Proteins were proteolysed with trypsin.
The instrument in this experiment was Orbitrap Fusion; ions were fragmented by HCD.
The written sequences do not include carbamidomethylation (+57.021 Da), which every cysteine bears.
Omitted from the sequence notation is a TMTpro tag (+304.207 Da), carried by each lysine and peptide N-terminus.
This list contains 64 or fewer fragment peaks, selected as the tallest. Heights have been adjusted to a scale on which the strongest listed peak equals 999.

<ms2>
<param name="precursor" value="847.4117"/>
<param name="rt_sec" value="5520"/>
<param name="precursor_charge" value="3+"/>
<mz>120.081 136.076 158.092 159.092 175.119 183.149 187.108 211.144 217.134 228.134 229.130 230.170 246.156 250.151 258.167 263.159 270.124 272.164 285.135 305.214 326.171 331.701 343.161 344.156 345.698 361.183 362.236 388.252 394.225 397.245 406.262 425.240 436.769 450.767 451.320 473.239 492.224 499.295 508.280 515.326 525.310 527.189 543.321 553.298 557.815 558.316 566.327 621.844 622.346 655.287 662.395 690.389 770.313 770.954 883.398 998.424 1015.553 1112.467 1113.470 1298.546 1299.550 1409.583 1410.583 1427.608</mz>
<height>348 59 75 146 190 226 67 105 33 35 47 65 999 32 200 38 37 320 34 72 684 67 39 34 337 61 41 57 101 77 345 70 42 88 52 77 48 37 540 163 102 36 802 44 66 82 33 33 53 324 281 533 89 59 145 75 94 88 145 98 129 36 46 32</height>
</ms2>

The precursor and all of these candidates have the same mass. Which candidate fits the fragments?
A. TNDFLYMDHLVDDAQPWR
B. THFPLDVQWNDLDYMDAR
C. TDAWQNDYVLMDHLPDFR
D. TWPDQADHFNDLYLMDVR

THFPLDVQWNDLDYMDAR, candidate B. Matched b and y ions by option: 2 for A, 21 for B, 2 for C and 2 for D.

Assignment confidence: 0.99
Fragment matches:
- y2, 246.156
- b2, 543.321
- int. PLD, 326.171
- b6^2, 508.280
- b3, 690.389
- imm. F, 120.081
- b1, 406.262
- b3^2, 345.698
- y5, 655.287
- b2^2, 272.164
- a3, 662.395
- int. PL-28, 183.149
- y1, 175.119
- a2, 515.326
- imm. W, 159.092
- y7, 883.398
- y10 iso1, 1299.550
- int. PL, 211.144
- b2-18, 525.310
- b4^2, 394.225
- y10, 1298.546
- b6, 1015.553
- y6, 770.313
- b5^2, 450.767
- y9, 1112.467
- b7^2 iso1, 558.316
- int. FPLD, 473.239
- y8, 998.424
- y1-17, 158.092
- intact tag, 305.214
- int. PLDV, 425.240
- b7^2, 557.815
- y3, 361.183
- imm. Y, 136.076
- y4, 492.224
- y2-17, 229.130
- y11-17 iso1, 1410.583
- int. PLDVQ, 553.298
- int. DVQ, 343.161
- b2-18^2, 263.159
- y11-17, 1409.583
- int. VQ, 228.134
- int. HF, 285.135
- y3-17, 344.156
- b8^2, 621.844